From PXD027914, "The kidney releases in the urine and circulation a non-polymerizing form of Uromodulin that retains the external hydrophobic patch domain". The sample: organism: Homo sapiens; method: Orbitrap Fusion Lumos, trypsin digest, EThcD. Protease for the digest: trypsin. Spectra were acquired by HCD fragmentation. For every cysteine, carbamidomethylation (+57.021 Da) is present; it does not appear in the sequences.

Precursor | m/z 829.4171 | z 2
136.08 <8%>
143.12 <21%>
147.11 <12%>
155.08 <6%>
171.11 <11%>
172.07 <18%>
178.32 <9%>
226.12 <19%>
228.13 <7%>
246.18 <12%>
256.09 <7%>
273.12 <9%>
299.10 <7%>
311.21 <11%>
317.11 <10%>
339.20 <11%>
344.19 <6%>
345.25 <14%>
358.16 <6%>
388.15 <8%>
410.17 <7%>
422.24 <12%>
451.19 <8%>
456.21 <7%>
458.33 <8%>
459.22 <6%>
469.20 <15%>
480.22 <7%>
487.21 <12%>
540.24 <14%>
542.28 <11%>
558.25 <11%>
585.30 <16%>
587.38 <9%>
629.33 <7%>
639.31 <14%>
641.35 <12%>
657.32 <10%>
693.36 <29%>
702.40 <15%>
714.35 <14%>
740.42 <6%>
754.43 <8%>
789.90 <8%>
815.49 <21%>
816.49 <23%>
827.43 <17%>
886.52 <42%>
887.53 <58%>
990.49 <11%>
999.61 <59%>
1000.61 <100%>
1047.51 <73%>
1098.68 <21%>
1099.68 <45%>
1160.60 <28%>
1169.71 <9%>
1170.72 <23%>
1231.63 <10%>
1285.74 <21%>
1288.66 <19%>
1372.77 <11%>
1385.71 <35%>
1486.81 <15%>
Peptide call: [+43.0058]-QTPGAIGYIEYGFAK
Confidence: probable
Modified residues: carbamylation on the N-terminus
Bond coverage: 12 of 14
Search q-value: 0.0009
Observed mass: 1656.820 Da
Order not shown by the fragments: G12-A14
Marked peaks:
147.11,y1
422.24,y4
585.30,y5
714.35,y6
827.43,y7
990.49,y8
1047.51,y9
1160.60,y10
1231.63,y11
1288.66,y12
1385.71,y13
693.36,y13²⁺
172.07,b1
273.12,b2
256.09,b2-NH3
410.17,b4-NH3
480.22,b5-H2O
226.12,internal-PGA
339.20,internal-PGAI
136.08,Imm-Y